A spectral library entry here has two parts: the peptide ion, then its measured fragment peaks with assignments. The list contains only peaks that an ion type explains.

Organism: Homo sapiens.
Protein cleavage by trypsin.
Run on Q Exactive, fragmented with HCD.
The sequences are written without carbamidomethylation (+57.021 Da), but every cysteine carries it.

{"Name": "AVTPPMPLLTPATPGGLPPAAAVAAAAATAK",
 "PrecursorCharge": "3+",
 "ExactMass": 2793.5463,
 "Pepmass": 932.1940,
 "mz_values": [129.103, 130.087, 143.118, 147.113, 155.082, 169.098, 171.114, 212.104, 218.151, 240.135, 266.151, 270.147, 311.173, 319.199, 325.188, 326.154, 337.187, 408.226, 410.242, 507.296, 536.291, 542.317, 581.834, 590.840, 597.314, 603.350, 649.375, 674.385, 773.461, 844.499, 915.536, 920.532, 986.569, 1003.569, 1021.583, 1083.622, 1180.674, 1272.701, 1290.714, 1504.857],
 "intensity_values": [9, 4, 5, 8, 10, 9, 8, 24, 4, 7, 6, 5, 6, 4, 11, 10, 9, 9, 4, 7, 6, 10, 4, 100, 5, 5, 12, 8, 6, 7, 5, 8, 4, 6, 15, 15, 48, 4, 10, 5],
 "ann": ["y1-H2O", "y1-NH3", "a2", "y1", "internal-PG", "internal-PA", "b2", "internal-PGG", "y2", "internal-PAA", "internal-PPA", "internal-TPA", "internal-PAAA", "y3", "internal-PGGL", "internal-PPM", "internal-PPAA", "internal-PPAAA", "internal-PAAAV", "internal-PPAAAV", "internal-PPMPL", "y13²⁺", "y14-H2O²⁺", "y14²⁺", "b6", "y7", "internal-PPMPLL", "y8", "y9", "y10", "y11", "b9", "y12", "b10-H2O", "b10", "y13", "y14", "b13-H2O", "b13", "y18"]}
Confidence: very strong